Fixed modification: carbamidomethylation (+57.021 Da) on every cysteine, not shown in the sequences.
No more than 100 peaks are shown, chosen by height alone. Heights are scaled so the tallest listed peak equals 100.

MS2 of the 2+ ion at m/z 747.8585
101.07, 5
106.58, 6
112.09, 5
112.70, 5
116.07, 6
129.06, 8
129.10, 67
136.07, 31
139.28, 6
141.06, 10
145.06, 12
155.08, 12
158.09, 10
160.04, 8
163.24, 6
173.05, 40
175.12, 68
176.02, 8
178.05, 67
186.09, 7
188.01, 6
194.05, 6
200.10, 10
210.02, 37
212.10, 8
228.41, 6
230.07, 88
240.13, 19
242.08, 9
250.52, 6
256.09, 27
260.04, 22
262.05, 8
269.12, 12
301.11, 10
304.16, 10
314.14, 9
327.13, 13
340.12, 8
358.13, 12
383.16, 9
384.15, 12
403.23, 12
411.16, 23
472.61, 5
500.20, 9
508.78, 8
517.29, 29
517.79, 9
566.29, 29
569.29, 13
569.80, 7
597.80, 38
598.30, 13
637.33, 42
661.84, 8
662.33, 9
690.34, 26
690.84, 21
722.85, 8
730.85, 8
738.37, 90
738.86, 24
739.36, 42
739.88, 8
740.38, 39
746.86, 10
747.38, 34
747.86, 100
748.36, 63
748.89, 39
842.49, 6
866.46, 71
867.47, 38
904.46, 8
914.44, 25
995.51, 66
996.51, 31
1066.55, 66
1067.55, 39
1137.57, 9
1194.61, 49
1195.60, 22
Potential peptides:
#1 DGGAGAAEKTAYVER (near certain)
PTMs: none; Molecular formula: C62H99N19O24; Calculated monoisotopic mass: 1493.7110 Da; Backbone bonds with an ion: 14 of 14; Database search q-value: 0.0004; Source protein: Small ribosomal subunit protein uS5 (rpsE, P46790); Organism: Streptomyces coelicolor; Observed mass: 1493.702 Da
Interpreted peaks: y1 +R (175.12) | y2 +E (304.16) | y3 +V (403.23) | y4 +Y (566.29) | y5 +A (637.33) | y6 +T (738.37) | y7 +K (866.46) | y8 +E (995.51) | y9 +A (1066.55) | y10 +A (1137.57) | y10++ (569.29) | y11 +G (1194.61) | y11++ (597.80) | y13++ +GA (661.84) | y14++ +G (690.34) | b2 +DG (173.05) | b3 +G (230.07) | b4 +A (301.11) | b5 +G (358.13) | b7 +AA (500.20) | y1-NH3 (158.09) | b5-H2O (340.12) | b6-H2O (411.16) | a2 (145.06) | prec-H2O++ (738.86) | prec++ (747.86) | internal GA-CO (101.07) | internal GA (129.06) | internal GGA (186.09) | internal AGA (200.10) | immonium R-NH3 (112.09) | immonium Y (136.07) | y10++ 13C (569.80) | y11++ 13C (598.30) | y14++ 13C (690.84) | prec-H2O++ 13C (739.36) | prec++ 13C (748.36) | y7 13C (867.47) | y8 13C (996.51) | y9 13C (1067.55)

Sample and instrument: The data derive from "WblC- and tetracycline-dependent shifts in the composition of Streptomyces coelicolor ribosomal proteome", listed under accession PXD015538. Source species: Streptomyces coelicolor A3(2). The study tests whether the antibiotic-responsive transcription factor WblC (WhiB7) changes the protein composition of ribosomes during tetracycline stress in Streptomyces coelicolor. 70S ribosome fractions from untreated wild type, tetracycline-treated wild type and tetracycline-treated ΔwblC cells were compared by label-free quantitative proteomics. Sample conditions: strain: A3(2); material: 70S ribosome fraction; genotype: wblC deletion mutant; treatment: tetracycline; dose: 0.25 µg/ml; time: 2 h. Digestion of the proteins employed trypsin. MS/MS on Q Exactive, fragmentation by HCD.